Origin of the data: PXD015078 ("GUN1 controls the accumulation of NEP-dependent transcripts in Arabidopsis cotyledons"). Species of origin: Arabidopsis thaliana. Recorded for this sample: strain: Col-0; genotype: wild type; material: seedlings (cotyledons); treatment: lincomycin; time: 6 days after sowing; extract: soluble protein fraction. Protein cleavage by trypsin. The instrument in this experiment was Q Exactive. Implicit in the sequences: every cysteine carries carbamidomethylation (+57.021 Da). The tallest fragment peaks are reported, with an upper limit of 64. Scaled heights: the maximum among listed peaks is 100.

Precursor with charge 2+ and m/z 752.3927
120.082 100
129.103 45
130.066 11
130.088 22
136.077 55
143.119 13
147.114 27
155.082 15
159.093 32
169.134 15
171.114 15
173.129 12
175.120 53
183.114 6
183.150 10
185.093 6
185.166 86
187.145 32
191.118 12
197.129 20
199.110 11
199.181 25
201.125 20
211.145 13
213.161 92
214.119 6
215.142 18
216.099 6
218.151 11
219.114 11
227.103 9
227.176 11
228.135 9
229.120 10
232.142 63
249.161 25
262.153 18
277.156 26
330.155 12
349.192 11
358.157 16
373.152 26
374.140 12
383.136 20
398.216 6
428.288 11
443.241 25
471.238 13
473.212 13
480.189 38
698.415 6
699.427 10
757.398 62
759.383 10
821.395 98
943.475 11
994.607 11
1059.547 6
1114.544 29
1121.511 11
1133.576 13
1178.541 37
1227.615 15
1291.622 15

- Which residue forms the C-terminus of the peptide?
  Residue: lysine (K).

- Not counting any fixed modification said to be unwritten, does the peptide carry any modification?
  Yes, report oxidation on M10.

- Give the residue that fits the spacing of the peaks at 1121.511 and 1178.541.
  That is a gap of 57.030, so it matches glycine (G) (residue mass 57.021).

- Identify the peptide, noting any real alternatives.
  VLLGGGWPEM[+15.9949]VMAK (probable)

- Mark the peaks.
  {"y1-H2O": 129.103, "y1-NH3": 130.088, "y1": 147.114, "immonium W": 159.093, "a2": 185.166, "y2-NH3": 201.125, "b2": 213.161, "y2": 218.151, "internal LGG": 228.135, "y3": 349.192, "internal PEM[+15.9949]": 374.140, "internal PEM[+15.9949]V": 473.212, "y7-CH4SO": 757.398, "y7": 821.395, "y8-CH4SO": 943.475, "y11-CH4SO": 1114.544, "y10": 1121.511, "y11": 1178.541, "y12": 1291.622}

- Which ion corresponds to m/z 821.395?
  Identity of m/z 821.395: y7 - the last 7 residues (PEMVMAK), charge 1+.

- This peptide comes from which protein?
  T-complex protein 1 subunit beta (CCT2, Q940P8), residues 401 to 414.

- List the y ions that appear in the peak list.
  y1, y2, y3, y7, y10, y11 and y12.